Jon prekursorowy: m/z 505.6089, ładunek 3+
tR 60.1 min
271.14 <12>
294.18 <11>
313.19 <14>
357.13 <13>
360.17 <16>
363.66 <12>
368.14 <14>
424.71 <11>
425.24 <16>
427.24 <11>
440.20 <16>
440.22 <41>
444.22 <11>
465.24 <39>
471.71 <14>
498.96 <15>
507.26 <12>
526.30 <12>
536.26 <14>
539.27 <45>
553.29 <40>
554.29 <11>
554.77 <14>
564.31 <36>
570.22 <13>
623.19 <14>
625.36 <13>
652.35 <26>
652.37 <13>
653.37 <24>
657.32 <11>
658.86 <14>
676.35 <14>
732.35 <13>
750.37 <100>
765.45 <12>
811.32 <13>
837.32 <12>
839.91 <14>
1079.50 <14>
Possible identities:
- VPVENILGEVGGGFK (secure)
Molecular formula: C69H111N17O21
Theoretical neutral mass: 1513.8140 Da
Explained intensity: 44%
Bonds covered: 7 of 14
Neutral mass: 1513.805 Da
Interpreted peaks:
271.14 <12> [int. VGGG]
294.18 <11> [y2]
313.19 <14> [none]
357.13 <13> [none]
360.17 <16> [none]
363.66 <12> [none]
368.14 <14> [none]
424.71 <11> [none]
425.24 <16> [b4]
427.24 <11> [none]
440.20 <16> [none]
440.22 <41> [none]
444.22 <11> [none]
465.24 <39> [y5]
471.71 <14> [none]
498.96 <15> [none]
507.26 <12> [none]
526.30 <12> [none]
536.26 <14> [none]
539.27 <45> [b5]
553.29 <40> [int. PVENI]
554.29 <11> [none]
554.77 <14> [none]
564.31 <36> [y6]
570.22 <13> [none]
623.19 <14> [none]
625.36 <13> [none]
652.35 <26> [none]
652.37 <13> [b6]
653.37 <24> [none]
657.32 <11> [none]
658.86 <14> [none]
676.35 <14> [none]
732.35 <13> [y8-H2O]
750.37 <100> [y8]
765.45 <12> [b7]
811.32 <13> [none]
837.32 <12> [none]
839.91 <14> [none]
1079.50 <14> [none]

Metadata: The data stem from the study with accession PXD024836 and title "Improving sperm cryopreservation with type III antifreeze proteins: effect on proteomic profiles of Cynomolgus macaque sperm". Sample details: organism: Macaca fascicularis; material: sperm. For digestion, trypsin was used. The spectra were recorded on timsTOF Pro.